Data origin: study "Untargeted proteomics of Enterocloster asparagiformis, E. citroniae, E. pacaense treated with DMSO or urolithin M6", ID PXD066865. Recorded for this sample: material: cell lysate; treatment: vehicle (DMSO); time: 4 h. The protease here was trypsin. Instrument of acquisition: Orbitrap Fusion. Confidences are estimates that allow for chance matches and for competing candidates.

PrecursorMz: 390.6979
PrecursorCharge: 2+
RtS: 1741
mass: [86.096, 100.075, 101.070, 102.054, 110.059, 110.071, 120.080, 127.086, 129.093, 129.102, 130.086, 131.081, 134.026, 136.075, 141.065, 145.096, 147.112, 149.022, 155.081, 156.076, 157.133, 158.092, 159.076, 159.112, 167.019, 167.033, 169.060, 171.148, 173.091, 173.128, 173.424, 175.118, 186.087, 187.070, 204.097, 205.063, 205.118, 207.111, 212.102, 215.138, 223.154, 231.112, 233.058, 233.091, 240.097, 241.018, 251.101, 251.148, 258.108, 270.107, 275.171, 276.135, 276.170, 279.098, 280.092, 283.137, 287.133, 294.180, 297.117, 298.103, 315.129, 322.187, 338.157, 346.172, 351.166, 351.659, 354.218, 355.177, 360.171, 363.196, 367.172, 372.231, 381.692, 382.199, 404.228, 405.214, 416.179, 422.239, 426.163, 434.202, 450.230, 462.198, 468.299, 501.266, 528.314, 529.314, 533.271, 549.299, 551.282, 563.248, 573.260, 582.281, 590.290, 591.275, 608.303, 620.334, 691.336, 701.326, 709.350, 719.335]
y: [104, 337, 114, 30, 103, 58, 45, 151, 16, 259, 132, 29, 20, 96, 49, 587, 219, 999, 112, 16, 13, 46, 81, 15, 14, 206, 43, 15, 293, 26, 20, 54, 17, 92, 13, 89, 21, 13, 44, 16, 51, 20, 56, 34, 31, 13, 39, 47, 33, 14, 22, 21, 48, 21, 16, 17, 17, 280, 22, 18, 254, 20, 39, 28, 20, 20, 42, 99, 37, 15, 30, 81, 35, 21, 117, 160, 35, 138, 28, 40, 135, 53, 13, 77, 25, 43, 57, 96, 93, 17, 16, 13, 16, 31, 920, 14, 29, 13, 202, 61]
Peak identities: 147.112 (y1 +K), 294.180 (y2 +F), 422.239 (y3 +Q), 551.282 (y4 +E), 608.303 (y5 +G), 709.350 (y6 +T), 355.177 (y6++), 173.091 (b2 +AT), 129.102 (y1-H2O), 130.086 (y1-NH3), 276.170 (y2-H2O), 404.228 (y3-H2O), 405.214 (y3-NH3), 533.271 (y4-H2O), 590.290 (y5-H2O), 591.275 (y5-NH3), 691.336 (y6-H2O), 346.172 (y6-H2O++), 155.081 (b2-H2O), 212.102 (b3-H2O), 145.096 (a2), 381.692 (precursor-H2O++), 131.081 (internal-TG-CO), 141.065 (internal-TG-H2O), 159.076 (internal-TG), 169.060 (internal-GE-H2O), 187.070 (internal-GE), 240.097 (internal-EQ-H2O), 258.108 (internal-EQ), 276.135 (internal-QF), 297.117 (internal-GEQ-H2O), 315.129 (internal-GEQ), 416.179 (internal-TGEQ), 462.198 (internal-GEQF), 101.070 (Imm-Q), 102.054 (Imm-E), 120.080 (Imm-F)
Likeliest peptide: ATGEQFK
Assignment confidence: 0.99
Mods: none
Formula: C34H53N9O12
Calculated monoisotopic mass: 779.3814 Da
Precursor error: -0.2 ppm
Backbone bonds with an ion: 6 of 6
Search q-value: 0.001
From protein: NCAIR mutase (PurE)-related protein (larB, A0AA41FK51)
Taxon: Enterocloster citroniae
Precursor neutral mass: 779.381 Da
Order not fixed by the main ion series: none